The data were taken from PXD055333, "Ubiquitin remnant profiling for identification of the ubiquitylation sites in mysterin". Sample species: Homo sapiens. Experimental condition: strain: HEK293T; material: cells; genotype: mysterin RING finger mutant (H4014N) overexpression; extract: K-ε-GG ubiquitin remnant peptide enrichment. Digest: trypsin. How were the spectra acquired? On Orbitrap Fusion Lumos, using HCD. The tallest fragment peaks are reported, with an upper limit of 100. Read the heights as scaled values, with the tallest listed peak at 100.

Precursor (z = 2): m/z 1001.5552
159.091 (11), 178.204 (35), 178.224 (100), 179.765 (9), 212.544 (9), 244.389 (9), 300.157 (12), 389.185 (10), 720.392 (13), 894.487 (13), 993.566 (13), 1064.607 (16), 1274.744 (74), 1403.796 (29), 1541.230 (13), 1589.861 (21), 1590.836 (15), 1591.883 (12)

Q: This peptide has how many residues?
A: 16 residues long.

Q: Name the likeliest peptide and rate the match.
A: ELGIWEPLAVK(gg)LQTYK (prob. 95%)

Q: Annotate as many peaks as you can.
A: y6+ at 894.487; y7+ +V at 993.566; y8+ +A at 1064.607; y10+ +PL at 1274.744; y11+ +E at 1403.796; y12+ +W at 1589.861; b3+ +ELG at 300.157; b13+ at 1591.883; immonium W at 159.091

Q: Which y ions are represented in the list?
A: y6, y7, y8, y10, y11 and y12.